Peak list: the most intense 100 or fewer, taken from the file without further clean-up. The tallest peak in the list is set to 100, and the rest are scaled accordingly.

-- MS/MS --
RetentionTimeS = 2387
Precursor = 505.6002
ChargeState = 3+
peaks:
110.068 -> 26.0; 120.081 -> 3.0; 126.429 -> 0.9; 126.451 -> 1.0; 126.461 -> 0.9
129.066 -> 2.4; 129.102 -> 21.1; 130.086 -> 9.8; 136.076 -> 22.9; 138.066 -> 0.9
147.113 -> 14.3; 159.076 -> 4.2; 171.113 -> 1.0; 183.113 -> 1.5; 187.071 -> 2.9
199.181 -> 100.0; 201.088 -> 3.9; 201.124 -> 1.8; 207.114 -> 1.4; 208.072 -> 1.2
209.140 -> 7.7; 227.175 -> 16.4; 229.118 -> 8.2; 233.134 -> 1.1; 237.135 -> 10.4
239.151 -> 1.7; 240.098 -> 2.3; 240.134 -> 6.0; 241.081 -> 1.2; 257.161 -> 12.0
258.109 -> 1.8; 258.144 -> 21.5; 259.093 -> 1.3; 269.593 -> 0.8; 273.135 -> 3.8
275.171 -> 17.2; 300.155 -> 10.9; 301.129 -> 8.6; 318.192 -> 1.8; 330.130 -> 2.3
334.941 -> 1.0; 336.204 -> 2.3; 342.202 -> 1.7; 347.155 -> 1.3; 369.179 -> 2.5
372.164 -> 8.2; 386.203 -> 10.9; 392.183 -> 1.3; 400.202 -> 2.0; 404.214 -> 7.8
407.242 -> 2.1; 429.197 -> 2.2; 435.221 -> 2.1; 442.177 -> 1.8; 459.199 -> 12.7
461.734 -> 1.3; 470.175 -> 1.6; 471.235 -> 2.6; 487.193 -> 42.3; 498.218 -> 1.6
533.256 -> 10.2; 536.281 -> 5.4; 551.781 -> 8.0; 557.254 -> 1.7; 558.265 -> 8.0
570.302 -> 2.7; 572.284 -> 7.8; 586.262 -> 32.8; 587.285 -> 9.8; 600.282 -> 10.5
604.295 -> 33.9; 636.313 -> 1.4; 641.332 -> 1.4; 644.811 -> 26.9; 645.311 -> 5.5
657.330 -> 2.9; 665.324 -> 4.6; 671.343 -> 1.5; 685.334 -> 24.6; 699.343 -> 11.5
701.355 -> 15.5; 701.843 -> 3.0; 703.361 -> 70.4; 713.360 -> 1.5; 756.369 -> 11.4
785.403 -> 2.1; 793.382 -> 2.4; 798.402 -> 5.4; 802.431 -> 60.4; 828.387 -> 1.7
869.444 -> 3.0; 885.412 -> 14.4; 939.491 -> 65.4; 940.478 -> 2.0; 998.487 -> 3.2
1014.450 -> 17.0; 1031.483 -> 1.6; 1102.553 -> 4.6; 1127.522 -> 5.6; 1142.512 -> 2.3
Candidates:
  LLDAYHVVAEEQK, 99%
Modified residues: none; Calculated monoisotopic mass: 1513.7777 Da; Intensity explained: 71%; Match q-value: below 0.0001; From protein: Stress-response A/B barrel domain-containing protein (SMACR_02890, A0A8S8ZNL7); Residues: 27-39; Taxon: Sordaria macrospora; Residues the ladder does not order: none
Peak identities:
  147.113 y1
  275.171 y2
  404.214 y3
  533.256 y4
  604.295 y5
  703.361 y6
  802.431 y7
  939.491 y8
  1102.553 y9
  551.781 y9(2+)
  644.811 y11(2+)
  701.355 y12(2+)
  227.175 b2
  342.202 b3
  713.360 b6
  129.102 y1-H2O
  130.086 y1-NH3
  257.161 y2-H2O
  258.144 y2-NH3
  386.203 y3-H2O
  785.403 y7-NH3
  461.734 y8-NH3(2+)
  199.181 a2
  159.076 DA-CO internal
  171.113 VA internal
  187.071 DA internal
  201.088 AE internal
  201.124 LD-CO internal
  209.140 HV-CO internal
  229.118 LD internal
  237.135 HV internal
  240.098 EQ-H2O internal
  241.081 EE-H2O internal
  258.109 EQ internal
  259.093 EE internal
  273.135 YH-CO internal
  300.155 LDA internal
  301.129 YH internal
  330.130 AEE internal
  336.204 HVV internal
  372.164 AYH internal
  407.242 HVVA internal
  429.197 VAEE internal
  471.235 AYHV internal
  487.193 DAYH internal
  136.076 Y immonium
  645.311 y11(2+) isotope

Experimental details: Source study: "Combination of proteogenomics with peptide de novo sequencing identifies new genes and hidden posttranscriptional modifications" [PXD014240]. The material is from Sordaria macrospora. Conditions of this sample: strain: R19027 (wild type); genotype: wild type; genome: PRJNA391581; material: mycelium; time: 7 days; medium: BMM liquid medium; method: trypsin digestion, pH 8. Digested with trypsin.